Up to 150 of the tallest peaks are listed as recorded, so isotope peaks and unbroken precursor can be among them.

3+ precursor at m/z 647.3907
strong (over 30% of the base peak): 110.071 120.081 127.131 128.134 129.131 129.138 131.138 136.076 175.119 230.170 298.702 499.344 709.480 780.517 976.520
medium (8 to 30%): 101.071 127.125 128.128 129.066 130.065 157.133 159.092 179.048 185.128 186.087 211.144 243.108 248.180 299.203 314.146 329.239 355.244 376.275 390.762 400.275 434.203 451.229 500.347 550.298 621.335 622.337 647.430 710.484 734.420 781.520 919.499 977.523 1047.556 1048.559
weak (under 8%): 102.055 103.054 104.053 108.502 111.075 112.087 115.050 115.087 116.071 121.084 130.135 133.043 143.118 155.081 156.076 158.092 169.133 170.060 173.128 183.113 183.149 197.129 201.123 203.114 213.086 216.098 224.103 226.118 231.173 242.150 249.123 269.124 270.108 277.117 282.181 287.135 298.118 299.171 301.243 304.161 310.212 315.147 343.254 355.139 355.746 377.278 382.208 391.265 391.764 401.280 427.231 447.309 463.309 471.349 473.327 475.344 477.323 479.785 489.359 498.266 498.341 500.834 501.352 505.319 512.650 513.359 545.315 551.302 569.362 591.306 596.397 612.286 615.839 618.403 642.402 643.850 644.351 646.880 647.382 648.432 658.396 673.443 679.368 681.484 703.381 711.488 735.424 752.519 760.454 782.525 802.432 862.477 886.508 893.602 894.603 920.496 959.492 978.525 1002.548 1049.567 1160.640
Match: [+229.1629]-VAVPLAIAGGQIAVFER (prob. 0.99)
Elemental formula: C87[13C]4H151N22[15N]O23
Intensity explained: 70%
Protein match: Coronin (CORO7, I3JCE2)
Assigned peaks: 175.119 [y1+], 304.161 [y2+], 451.229 [y3+], 226.118 [y3++], 550.298 [y4+], 621.335 [y5+], 734.420 [y6+], 862.477 [y7+], 919.499 [y8+], 976.520 [y9+], 1047.556 [y10+], 1160.640 [y11+], 329.239 [b1+], 400.275 [b2+], 499.344 [b3+], 596.397 [b4+], 709.480 [b5+], 780.517 [b6+], 893.602 [b7+], 158.092 [y1-NH3+], 287.135 [y2-NH3+], 434.203 [y3-NH3+], 959.492 [y9-NH3+], 301.243 [a1+], 471.349 [a3+], 681.484 [a5+], 752.519 [a6+], 115.050 [int. GG], 129.066 [int. AG], 157.133 [int. LA-CO], 169.133 [int. VP-CO], 183.149 [int. PL-CO], 185.128 [int. LA], 186.087 [int. GQ], 197.129 [int. VP], 211.144 [int. PL], 242.150 [int. QI], 243.108 [int. GGQ], 249.123 [int. FE-CO], 277.117 [int. FE], 282.181 [int. PLA], 299.171 [int. GQI], 310.212 [int. VPL], 314.146 [int. AGGQ], 101.071 [imm. Q], 102.055 [imm. E], 112.087 [imm. R-NH3], 120.081 [imm. F], 230.170 [whole tag], 127.125 [reporter ion], 127.131 [reporter ion], 128.128 [reporter ion], 128.134 [reporter ion], 129.131 [reporter ion], 129.138 [reporter ion], 130.135 [reporter ion], 131.138 [reporter ion], 121.084 [imm. F iso1], 231.173 [whole tag iso1], 315.147 [int. AGGQ iso1], 401.280 [b2+ iso1], 500.347 [b3+ iso1], 501.352 [b3+ iso2], 551.302 [y4+ iso1], 622.337 [y5+ iso1], 710.484 [b5+ iso1], 711.488 [b5+ iso2], 735.424 [y6+ iso1], 781.520 [b6+ iso1], 782.525 [b6+ iso2], 894.603 [b7+ iso1], 920.496 [y8+ iso1], 977.523 [y9+ iso1], 978.525 [y9+ iso2], 1048.559 [y10+ iso1], 1049.567 [y10+ iso2]

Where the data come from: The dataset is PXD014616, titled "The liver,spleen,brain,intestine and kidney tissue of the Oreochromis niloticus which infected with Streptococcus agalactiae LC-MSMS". Source organism: Oreochromis niloticus niloticus. Recorded for this sample: fraction: 10. The peptides come from proteins digested with trypsin. Spectra were recorded on Q Exactive using HCD fragmentation.